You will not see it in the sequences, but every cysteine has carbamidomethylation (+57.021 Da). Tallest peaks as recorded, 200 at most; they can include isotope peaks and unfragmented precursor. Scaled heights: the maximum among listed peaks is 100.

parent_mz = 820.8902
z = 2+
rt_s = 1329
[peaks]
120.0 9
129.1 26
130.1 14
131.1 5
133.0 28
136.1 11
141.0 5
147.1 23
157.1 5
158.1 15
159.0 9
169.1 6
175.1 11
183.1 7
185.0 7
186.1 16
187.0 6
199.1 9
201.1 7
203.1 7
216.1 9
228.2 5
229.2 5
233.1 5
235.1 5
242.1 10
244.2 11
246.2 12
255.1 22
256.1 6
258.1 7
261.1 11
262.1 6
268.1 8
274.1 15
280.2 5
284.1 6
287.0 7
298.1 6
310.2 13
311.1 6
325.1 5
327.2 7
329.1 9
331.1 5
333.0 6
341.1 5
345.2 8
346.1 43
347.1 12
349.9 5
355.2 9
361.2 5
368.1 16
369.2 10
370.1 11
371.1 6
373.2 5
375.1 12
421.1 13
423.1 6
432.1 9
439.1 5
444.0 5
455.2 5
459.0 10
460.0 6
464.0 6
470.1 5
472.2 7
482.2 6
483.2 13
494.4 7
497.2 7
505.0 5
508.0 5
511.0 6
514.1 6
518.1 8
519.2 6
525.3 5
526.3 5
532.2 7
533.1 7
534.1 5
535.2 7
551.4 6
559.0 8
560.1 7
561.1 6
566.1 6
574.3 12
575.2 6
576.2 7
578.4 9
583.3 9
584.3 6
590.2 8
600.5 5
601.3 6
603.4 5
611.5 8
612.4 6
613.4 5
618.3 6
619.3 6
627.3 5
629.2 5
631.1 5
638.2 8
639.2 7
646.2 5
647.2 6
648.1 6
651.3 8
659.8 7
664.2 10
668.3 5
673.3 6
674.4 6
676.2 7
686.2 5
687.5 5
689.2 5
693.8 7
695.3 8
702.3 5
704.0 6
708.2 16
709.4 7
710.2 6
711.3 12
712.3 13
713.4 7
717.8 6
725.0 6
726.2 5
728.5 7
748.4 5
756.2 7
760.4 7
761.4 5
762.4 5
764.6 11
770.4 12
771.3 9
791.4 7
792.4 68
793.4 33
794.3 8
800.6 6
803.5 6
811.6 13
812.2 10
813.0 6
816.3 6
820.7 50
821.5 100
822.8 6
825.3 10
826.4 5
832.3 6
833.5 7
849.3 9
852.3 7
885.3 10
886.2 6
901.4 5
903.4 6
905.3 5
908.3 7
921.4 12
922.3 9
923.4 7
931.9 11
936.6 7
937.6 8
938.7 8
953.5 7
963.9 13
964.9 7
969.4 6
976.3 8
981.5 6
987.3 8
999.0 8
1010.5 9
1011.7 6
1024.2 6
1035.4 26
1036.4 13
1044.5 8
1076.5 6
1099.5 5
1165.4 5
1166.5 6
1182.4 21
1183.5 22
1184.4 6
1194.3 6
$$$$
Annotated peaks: 147.1 (y1 +K), 310.2 (y2 +Y), 423.1 (y3 +I), 551.4 (y4 +Q), 695.3 (y6 +GS), 792.4 (y7 +P), 921.4 (y8 +E), 1035.4 (y9 +N), 1182.4 (y10 +F), 186.1 (b2 +NA), 346.1 (b3 +C), 849.3 (b7), 129.1 (y1-18), 169.1 (b2-17), 329.1 (b3-17), 702.3 (b6-18), 832.3 (b7-17), 158.1 (a2), 120.0 (imm(F)), 136.1 (imm(Y)), 793.4 (y7 13C), 922.3 (y8 13C), 1036.4 (y9 13C)
Likeliest peptide: NACLFNEPGSQIYK - very high
Molecular formula: C72H109N19O23S; Precursor mass error: -0.4 ppm

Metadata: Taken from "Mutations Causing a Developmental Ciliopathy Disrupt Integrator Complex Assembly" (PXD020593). The study covers Drosophila melanogaster and Homo sapiens. Recorded for this sample: strain: S2. Digestion protease: trypsin. Acquisition instrument: Orbitrap Fusion. Fragment m/z values are accurate only to about 0.5.